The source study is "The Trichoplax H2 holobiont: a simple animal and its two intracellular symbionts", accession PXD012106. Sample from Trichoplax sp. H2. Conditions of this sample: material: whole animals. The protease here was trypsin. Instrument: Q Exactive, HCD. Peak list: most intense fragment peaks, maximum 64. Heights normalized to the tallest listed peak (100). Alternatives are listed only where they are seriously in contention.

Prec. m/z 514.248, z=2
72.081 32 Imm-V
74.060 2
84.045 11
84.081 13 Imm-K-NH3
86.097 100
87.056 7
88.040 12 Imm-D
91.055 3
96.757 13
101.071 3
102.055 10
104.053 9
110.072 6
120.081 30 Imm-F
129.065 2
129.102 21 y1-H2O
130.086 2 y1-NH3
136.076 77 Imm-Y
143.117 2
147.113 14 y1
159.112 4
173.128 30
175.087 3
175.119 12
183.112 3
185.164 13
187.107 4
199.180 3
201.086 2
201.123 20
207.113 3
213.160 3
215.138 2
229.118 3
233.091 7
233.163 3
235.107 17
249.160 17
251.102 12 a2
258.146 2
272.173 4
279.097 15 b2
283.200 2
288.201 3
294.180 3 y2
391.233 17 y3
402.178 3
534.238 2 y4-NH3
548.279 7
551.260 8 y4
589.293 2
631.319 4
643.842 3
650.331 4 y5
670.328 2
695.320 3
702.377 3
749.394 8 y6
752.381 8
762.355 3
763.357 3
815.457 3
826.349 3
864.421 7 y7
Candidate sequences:
  YDVVC(+57.02)PFK [high]
Calculated mass: 1026.4845 Da; Neutral mass: 1026.481 Da; Order not fixed by the main ion series: none